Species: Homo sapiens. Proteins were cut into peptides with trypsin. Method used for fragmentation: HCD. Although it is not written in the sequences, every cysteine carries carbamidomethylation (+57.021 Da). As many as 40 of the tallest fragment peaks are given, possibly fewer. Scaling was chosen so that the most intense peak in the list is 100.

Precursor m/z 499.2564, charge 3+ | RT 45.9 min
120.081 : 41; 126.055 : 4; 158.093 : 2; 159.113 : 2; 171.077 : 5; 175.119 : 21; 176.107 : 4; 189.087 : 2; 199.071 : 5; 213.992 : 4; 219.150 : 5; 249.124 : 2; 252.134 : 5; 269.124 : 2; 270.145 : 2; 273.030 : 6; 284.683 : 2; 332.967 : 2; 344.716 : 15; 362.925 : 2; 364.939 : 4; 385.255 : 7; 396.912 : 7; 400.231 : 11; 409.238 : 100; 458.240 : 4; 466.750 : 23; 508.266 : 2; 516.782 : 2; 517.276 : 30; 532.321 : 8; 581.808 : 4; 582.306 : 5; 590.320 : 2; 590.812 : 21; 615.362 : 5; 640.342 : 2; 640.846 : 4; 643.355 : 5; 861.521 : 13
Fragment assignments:
m/z 120.081: Imm-F
m/z 158.093: y1-NH3
m/z 175.119: y1
m/z 189.087: a2
m/z 199.071: b2-H2O
m/z 249.124: int FT
m/z 344.716: y5++
m/z 385.255: y3
m/z 400.231: y6-H2O++
m/z 409.238: y6++
m/z 458.240: y7-NH3++
m/z 466.750: y7++
m/z 508.266: y8-H2O++
m/z 517.276: y8++
m/z 532.321: y4
m/z 581.808: y9-H2O++
m/z 582.306: y9-H2O++ isotope
m/z 590.812: y9++
m/z 640.342: y10++
Leading candidate: ESVFTN(deam)ERFPLR
Probability: 99%
Could also be: nothing close
Modified residues: deamidation on N6; Formula: C67H102N18O21; Species: Homo sapiens; Order taken from the database: E1-S2, P10-L11